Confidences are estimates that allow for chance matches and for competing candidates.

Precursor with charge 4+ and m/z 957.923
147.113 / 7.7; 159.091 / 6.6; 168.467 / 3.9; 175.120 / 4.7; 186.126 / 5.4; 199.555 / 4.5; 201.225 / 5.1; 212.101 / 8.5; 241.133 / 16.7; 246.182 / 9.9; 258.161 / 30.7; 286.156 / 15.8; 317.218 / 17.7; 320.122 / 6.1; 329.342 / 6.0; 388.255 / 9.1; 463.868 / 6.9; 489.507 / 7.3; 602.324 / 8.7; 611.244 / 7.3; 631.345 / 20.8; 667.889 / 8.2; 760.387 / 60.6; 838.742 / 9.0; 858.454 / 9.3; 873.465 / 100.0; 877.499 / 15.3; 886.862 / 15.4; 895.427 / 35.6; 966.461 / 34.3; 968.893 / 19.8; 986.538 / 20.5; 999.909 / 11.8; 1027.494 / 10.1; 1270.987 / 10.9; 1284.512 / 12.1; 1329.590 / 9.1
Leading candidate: WVPNSSADGMLSNSMHDNNYFGDESSIIENEAAVK
Reliability: 90%
Formula: C162H242N44O60S2; Intensity explained: 50%; Backbone bonds with an ion: 8 of 34; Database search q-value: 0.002
Assignments: y1 at 147.113, imm(W) at 159.091, int(PN) at 212.101, y2 at 246.182, a2 at 258.161, b2 at 286.156, y3 at 317.218, int(FGD) at 320.122, y4 at 388.255, y6 at 631.345, y7 at 760.387, y8 at 873.465

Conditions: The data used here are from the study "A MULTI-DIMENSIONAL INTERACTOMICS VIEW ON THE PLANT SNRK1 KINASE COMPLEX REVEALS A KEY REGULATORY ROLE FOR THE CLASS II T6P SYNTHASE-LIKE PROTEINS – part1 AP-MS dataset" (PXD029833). Source species: Arabidopsis thaliana. Protein cleavage by trypsin.